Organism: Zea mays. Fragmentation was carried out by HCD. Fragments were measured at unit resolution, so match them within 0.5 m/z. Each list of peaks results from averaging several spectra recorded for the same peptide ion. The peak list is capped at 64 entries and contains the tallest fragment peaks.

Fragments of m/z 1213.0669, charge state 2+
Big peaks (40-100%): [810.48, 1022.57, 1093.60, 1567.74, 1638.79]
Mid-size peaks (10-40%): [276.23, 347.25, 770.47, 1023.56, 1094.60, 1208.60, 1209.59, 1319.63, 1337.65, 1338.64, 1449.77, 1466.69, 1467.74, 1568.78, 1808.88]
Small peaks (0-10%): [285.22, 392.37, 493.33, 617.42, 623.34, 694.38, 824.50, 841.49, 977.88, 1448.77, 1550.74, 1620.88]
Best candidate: LNFQNGLATEEDAPDSVYNTAR - highly likely, 90%
PTMs: none; Chemical formula: C103H157N29O39; Bond coverage: 9 of 21
Labelled peaks:
1022.57 → y9
1093.60 → y10
1567.74 → y14
1638.79 → y15
810.48 → y7
1337.65 → y12
1568.78 → y14 M+1
1023.56 → y9 M+1
1208.60 → y11
1466.69 → y13
1094.60 → y10 M+1
1467.74 → y13 M+1
1338.64 → y12 M+1
347.25 → y3 or a3
1209.59 → y11 M+1
1808.88 → y17
770.47 → b7-17
1449.77 → y13-17
1319.63 → y12-18
1620.88 → y15-18
1448.77 → y13-18
841.49 → b8-17
617.42 → b5
1550.74 → y14-17